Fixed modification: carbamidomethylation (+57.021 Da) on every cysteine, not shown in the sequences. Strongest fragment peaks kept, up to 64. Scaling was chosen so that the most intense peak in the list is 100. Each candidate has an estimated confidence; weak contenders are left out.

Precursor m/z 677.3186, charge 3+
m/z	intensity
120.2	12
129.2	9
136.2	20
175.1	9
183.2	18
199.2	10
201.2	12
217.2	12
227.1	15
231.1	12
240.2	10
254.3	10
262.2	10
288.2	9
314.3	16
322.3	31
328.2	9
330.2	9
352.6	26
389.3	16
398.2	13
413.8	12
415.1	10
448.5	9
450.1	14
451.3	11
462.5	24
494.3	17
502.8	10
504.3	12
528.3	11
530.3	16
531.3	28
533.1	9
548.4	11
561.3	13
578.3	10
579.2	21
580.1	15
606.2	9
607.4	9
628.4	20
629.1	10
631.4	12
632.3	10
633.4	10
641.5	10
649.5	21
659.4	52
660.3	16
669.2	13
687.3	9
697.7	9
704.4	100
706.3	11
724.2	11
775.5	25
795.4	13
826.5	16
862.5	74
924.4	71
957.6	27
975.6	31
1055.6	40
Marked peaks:
175.1: y1 +R
322.3: y2 +F
494.3: y4 +GD
607.4: y5 +L
704.4: y6 +P
775.5: y7 +A
862.5: y8 +S
975.6: y9 +I
795.4: b7
398.2: b7++
924.4: b8 +E
1055.6: b9 +M
528.3: b9++
628.4: b11++ +IS
606.2: b5-NH3
706.3: b6-H2O
826.5: b8-H3PO4
413.8: b8-H3PO4++
957.6: y9-H2O or b9-H3PO4
120.2: imm F
Best match: S(ph)RADLTAEMISAPLGDFR
Estimated probability: 80%
Next best: SRADLT(ph)AEMISAPLGDFR, probability 20%
Source protein: Cdc42 effector protein 4 (CDC42EP4, Q9H3Q1)

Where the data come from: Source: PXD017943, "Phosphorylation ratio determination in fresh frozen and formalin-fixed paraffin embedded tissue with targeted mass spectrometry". The sample is from Homo sapiens. MS used: Orbitrap Fusion Lumos. Fragments were measured at unit resolution, so match them within 0.5 m/z.